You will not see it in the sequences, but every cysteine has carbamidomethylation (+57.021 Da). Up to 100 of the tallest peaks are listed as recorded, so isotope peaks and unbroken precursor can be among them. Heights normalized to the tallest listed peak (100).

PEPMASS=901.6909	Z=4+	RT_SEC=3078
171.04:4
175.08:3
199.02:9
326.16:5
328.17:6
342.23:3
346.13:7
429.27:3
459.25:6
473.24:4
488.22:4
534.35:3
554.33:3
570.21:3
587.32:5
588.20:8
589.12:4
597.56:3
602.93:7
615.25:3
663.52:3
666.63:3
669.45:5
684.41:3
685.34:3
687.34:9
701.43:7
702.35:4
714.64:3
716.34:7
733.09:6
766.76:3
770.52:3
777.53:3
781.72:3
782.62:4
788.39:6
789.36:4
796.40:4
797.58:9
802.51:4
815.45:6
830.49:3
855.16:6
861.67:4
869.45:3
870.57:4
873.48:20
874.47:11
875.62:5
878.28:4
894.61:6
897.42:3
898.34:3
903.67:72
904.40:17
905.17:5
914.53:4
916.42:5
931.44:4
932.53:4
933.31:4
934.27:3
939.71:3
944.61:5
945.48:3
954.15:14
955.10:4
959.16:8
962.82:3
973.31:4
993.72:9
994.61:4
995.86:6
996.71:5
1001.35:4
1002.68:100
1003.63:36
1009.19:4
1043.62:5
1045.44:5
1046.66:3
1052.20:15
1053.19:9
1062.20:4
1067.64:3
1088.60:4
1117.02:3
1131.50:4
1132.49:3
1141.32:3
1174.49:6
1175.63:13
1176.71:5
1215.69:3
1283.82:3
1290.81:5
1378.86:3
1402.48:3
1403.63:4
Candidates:
1) DTELEVTQEELDVVPTPDESSDSSKPIEFLVR, very high, 99%
Modifications: none | Molecular formula: C155H247N37O61 | Error: -0.5 ppm | Intensity explained: 39% | Cleavages seen: 17 of 31 | Measured neutral mass: 3602.734 Da | Order not fixed by the main ion series: D1-E3, L11-V13, T16-D18, E19-D22, S24-K25, P26-E28, F29-V31
Ions assigned: y1 at 175.08, b2-H2O at 199.02, b3 at 346.13, b4 at 459.25, y4 at 534.35, b5-H2O at 570.21, b5 at 588.20, b5 M+1 at 589.12, b6 at 687.34, b7 at 788.39, b7 M+1 at 789.36, y14^2 at 797.58, y7 at 873.48, y7 M+1 at 874.47, b8 at 916.42, y17^2 at 954.15, y18-H2O^2 at 993.72, y18^2 at 1002.68, b9 at 1045.44, y19^2 at 1052.20, y9 at 1088.60, b10 at 1174.49, y10 at 1175.63, y10 M+1 at 1176.71

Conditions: This sample is of Arabidopsis thaliana origin. The study asks how CLE45 peptide signalling through the receptor kinase BAM3 regulates its downstream effector MAKR5 in Arabidopsis vascular development. MAKR5-GFP was immunoprecipitated from wild-type or bam3-2 backgrounds after mock or CLE45 treatment in three experiments (roots, seedlings, VISUAL-assay cotyledons). Interactors and MAKR5 phosphorylation were analysed by LC-MS/MS. Recorded for this sample: treatment: CLE45 peptide; material: roots; dose: 20 nM; time: 3 h treatment; extract: anti-GFP immunoprecipitate, gel lane 15-250 kDa. Proteolysis: trypsin. MS used: Orbitrap Fusion. Fragment m/z values are accurate only to about 0.5.